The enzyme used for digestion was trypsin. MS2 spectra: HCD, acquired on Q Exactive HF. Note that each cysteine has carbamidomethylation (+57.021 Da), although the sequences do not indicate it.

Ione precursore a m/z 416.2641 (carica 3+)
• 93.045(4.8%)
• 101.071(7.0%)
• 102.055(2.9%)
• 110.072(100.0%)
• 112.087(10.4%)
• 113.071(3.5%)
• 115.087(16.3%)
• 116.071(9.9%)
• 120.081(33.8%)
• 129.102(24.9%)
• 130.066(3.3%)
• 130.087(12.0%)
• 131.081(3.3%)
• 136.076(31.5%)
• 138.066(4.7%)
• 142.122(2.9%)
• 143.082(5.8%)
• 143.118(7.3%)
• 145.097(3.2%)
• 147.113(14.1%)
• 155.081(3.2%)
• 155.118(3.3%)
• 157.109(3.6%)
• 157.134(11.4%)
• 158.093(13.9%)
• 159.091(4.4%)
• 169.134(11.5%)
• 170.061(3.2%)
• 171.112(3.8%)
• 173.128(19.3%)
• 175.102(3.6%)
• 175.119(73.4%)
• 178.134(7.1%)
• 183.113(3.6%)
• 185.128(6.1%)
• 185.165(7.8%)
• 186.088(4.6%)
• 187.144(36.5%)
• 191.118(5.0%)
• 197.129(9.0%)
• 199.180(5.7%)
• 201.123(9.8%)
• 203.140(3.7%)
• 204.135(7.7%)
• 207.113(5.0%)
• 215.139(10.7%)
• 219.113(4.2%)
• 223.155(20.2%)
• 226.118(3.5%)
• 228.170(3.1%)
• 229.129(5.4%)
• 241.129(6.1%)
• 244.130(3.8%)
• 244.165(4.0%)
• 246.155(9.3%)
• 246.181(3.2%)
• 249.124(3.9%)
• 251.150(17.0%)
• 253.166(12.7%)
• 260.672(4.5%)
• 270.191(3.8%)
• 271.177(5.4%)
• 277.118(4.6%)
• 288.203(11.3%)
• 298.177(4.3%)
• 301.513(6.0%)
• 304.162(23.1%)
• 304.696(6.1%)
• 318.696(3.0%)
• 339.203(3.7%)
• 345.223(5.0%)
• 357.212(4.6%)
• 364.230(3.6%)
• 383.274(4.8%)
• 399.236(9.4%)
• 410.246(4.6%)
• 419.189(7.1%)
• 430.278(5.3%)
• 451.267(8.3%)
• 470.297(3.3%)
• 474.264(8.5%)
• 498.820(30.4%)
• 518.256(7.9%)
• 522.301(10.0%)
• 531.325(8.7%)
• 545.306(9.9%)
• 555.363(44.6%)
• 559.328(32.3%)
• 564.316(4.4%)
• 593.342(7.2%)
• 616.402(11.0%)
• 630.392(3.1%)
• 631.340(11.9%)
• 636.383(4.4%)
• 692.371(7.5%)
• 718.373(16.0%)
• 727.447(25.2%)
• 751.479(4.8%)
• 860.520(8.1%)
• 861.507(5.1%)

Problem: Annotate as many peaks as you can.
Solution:
m/z 175.119: y1
m/z 246.155: y2
m/z 430.278: y4
m/z 531.325: y5
m/z 630.392: y6
m/z 727.447: y7
m/z 498.820: y9++
m/z 555.363: y10++
m/z 251.150: b2
m/z 364.230: b3
m/z 260.672: b4++
m/z 157.109: y1-H2O
m/z 158.093: y1-NH3
m/z 229.129: y2-NH3
m/z 223.155: a2
m/z 298.177: int(PVT)
m/z 357.212: int(TALA)
m/z 110.072: imm(H)
m/z 112.087: imm(R-NH3)

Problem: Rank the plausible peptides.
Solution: HLLRPVTALAR (prob. 99%)
Apparently also in the isolation window: LSLVDER, charge 2, m/z 416.23; its peaks: b2 201.123, y2 304.162, y3 419.189, y4 518.256, y5 631.340, y6 718.373